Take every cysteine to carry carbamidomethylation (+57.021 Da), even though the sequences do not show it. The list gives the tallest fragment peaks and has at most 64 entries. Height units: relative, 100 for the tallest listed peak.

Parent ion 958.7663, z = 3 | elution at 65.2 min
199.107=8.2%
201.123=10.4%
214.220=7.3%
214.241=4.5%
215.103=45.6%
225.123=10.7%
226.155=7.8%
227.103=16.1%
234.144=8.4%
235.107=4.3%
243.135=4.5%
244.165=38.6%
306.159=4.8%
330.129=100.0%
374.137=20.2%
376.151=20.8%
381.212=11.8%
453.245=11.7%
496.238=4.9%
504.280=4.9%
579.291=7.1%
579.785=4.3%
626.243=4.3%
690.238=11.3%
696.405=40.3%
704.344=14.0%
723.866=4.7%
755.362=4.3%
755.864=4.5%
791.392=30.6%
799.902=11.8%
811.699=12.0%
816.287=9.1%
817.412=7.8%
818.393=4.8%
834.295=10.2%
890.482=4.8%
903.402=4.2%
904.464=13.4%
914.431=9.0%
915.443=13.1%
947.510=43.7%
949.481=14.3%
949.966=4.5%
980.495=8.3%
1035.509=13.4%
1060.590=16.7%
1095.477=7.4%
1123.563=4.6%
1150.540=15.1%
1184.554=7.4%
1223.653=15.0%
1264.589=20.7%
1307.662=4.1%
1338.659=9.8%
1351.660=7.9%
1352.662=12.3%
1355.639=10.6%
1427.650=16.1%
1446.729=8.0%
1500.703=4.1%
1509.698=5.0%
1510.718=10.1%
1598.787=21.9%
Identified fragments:
- y(2) +PK, 244.165
- y(6), 696.405
- y(8) +GH, 890.482
- y(9) +G, 947.510
- y(10) +I, 1060.590
- y(11) +Y, 1223.653
- y(14) +PYD, 1598.787
- y(14)^2, 799.902
- b(2) +DV, 215.103
- b(3) +D, 330.129
- y(2)-H2O, 226.155
- y(14)-NH3^2, 791.392
- int PE-CO, 199.107
- int PE, 227.103
- int PEM[Oxidation], 374.137
- int PYD, 376.151
- int PNLQ, 453.245
- int PEM[Oxidation]SND, 690.238
Candidates:
1) DVDLPEM[Oxidation]SNDGSPYDYIGGHPNLQPK, probability 90%
Calculated monoisotopic mass: 2873.2814 Da
Error: -1.5 ppm
Intensity explained: 55%
Cleavages seen: 9 of 25
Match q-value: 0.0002
Protein match: Uncharacterized protein (DPMN_094886, A0A9D4L5H9)
Stretches of unproven order: D1-V2, L4-S12, P13-D15, G19-H20, P21-Q24, P25-K26

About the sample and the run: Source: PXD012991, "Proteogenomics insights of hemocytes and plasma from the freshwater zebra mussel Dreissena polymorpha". The analysed material came from Dreissena polymorpha. The digestion used trypsin. Mass spectrometer: Q Exactive.